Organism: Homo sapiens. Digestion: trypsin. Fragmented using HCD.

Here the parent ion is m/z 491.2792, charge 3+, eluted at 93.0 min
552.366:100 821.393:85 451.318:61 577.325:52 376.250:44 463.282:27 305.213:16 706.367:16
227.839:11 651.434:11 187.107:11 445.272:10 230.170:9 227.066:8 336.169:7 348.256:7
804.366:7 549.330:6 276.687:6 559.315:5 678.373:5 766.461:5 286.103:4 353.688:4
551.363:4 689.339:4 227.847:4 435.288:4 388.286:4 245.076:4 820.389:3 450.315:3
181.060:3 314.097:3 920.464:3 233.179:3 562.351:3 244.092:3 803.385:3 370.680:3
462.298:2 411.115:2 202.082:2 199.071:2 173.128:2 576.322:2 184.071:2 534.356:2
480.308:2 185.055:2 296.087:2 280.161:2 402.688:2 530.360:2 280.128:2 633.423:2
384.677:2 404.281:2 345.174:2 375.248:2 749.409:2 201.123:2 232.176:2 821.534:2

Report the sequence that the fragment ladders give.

In neutral form, the 3+ precursor at m/z 491.2792 has a mass of 1470.816 Da.

y-ion series, C-terminus onward, starting at 19.018 (water plus a proton):
y1 451.318: +432.300 = K(+304.21)
y2 552.366: +101.048 = T
y3 651.434: +99.068 = V
y4 766.461: +115.027 = D
From the last y ion up to MH+: 705.36 = unidentified residues

The b ions, taken from the N-terminus, build up from a proton (1.007):
b1 376.250: +375.243 = A with the terminal +304.21
b2 463.282: +87.032 = S
b3 577.325: +114.043 = N
b4 706.367: +129.042 = E
b5 821.393: +115.026 = D
b6 920.464: +99.071 = V
MH+ - H2O - last b ion: 533.35 = possibly K(+304.21) + T

Record: peptide [+304.2071]-ASNEDVTK[+304.2071], matched; mass 1470.818 Da, calculated.

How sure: 99%
Marked peaks: 173.128 VT-28 internal | 184.071 SN-18 internal | 201.123 VT internal | 202.082 SN internal | 227.066 ED-18 internal | 244.092 NE internal | 245.076 ED internal | 276.687 y2^2+ | 305.213 intact tag | 348.256 a1 | 376.250 b1 | 435.288 a2 | 445.272 b2-18 | 451.318 y1 | 463.282 b2 | 534.356 y2-18 | 549.330 a3 | 552.366 y2 | 559.315 b3-18 | 577.325 b3 | 633.423 y3-18 | 651.434 y3 | 678.373 a4 | 689.339 b4-17 | 706.367 b4 | 766.461 y4 | 803.385 b5-18 | 804.366 b5-17 | 821.393 b5 | 920.464 b6